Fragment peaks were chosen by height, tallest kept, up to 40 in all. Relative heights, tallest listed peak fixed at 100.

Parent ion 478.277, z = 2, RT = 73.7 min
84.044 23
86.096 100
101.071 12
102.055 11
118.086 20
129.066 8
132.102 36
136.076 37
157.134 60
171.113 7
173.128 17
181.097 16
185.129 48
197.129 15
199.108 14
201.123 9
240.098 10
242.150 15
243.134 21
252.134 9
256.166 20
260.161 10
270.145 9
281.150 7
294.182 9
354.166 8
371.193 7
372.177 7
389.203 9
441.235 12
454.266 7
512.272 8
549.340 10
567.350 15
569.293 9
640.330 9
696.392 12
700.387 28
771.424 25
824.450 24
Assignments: 132.102 -> y1 | 260.161 -> y2 | 389.203 -> y3 | 700.387 -> y6 | 771.424 -> y7 | 185.129 -> b2 | 256.166 -> b3 | 454.266 -> b5 | 567.350 -> b6 | 696.392 -> b7 | 824.450 -> b8 | 242.150 -> y2-H2O | 243.134 -> y2-NH3 | 371.193 -> y3-H2O | 372.177 -> y3-NH3 | 549.340 -> b6-H2O | 157.134 -> a2 | 171.113 -> internal PT-CO | 181.097 -> internal PT-H2O | 199.108 -> internal PT | 252.134 -> internal APT-H2O | 270.145 -> internal APT | 441.235 -> internal PTIE | 569.293 -> internal PTIEQ | 84.044 -> imm. E-H2O | 86.096 -> imm. L/I | 101.071 -> imm. Q | 102.055 -> imm. E
Ranked matches: {"AIAPTIEQI": "confident, 99%"}
Modifications: none
Explained intensity: 79%
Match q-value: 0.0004
Precursor neutral mass: 954.539 Da
Stretches of unproven order: A1-I2, P4-T5

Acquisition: Organism of origin: Homo sapiens. The peptides were measured without protease digestion. The spectra come from Orbitrap Fusion, and fragmentation was by HCD.